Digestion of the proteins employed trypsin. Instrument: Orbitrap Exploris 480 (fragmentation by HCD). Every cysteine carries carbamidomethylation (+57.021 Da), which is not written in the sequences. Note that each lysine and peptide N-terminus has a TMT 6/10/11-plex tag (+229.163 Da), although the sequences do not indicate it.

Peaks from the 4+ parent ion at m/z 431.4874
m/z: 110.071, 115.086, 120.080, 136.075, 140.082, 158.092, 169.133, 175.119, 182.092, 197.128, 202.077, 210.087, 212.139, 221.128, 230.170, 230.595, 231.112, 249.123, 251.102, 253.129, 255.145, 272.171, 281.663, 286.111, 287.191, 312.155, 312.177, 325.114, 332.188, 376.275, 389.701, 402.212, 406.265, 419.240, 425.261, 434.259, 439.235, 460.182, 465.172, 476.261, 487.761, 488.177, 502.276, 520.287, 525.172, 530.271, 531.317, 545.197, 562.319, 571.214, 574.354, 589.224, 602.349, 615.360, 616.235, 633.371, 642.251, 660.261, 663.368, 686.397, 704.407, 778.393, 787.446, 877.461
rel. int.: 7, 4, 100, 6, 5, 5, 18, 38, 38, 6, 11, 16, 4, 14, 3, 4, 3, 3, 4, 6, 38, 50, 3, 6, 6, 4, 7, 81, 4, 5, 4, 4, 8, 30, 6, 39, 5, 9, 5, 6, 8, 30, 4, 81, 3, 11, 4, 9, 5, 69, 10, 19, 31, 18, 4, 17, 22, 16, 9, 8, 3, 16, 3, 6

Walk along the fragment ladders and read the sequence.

Since the precursor at m/z 431.4874 has charge 4+, its neutral mass is 1721.920 Da.

Reading from the C-terminal end, the y series starts at water plus a proton (19.018):
y1 175.119: +156.101 = R
y2 312.177: +137.058 = H
y3 425.261: +113.084 = L/I
y4 562.319: +137.058 = H
y5 663.368: +101.049 = T
y6 778.393: +115.025 = D
y7 877.461: +99.068 = V
Last y -> MH+ (whole peptide): 845.47 = a gap of unknown composition

Reading from the N-terminal end, the b series starts at a proton (1.007):
b1 287.191: +286.184 = G with the terminal +229.16
b2 434.259: +147.068 = F
b3 531.317: +97.058 = P
b4 602.349: +71.032 = A

Between the cleavages of b 602.349 and y 877.461, by the precursor mass: 244.13 = a gap that fits F + P, or L/I + M (order open)

From these steps alone: GFPA{244.13}VDTHLHR. I and L are not distinguished.

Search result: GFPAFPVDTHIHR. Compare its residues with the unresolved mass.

FP weighs 244.121, for the gap of 244.13.
Whole peptide: calculated 1721.920 Da, measured 1721.920.

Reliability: 0.99
Ions assigned: 175.119 = y_1 +R, 312.177 = y_2 +H, 425.261 = y_3 +I, 562.319 = y_4 +H, 281.663 = y_4^2, 663.368 = y_5 +T, 332.188 = y_5^2, 778.393 = y_6 +D, 389.701 = y_6^2, 877.461 = y_7 +V, 439.235 = y_7^2, 487.761 = y_8^2 +P, 287.191 = b_1 +G, 434.259 = b_2 +F, 531.317 = b_3 +P, 602.349 = b_4 +A, 158.092 = y_1-NH3, 406.265 = a_2, 574.354 = a_4, 312.155 = internal PVD, 110.071 = immonium H, 120.080 = immonium F, 230.170 = tag ion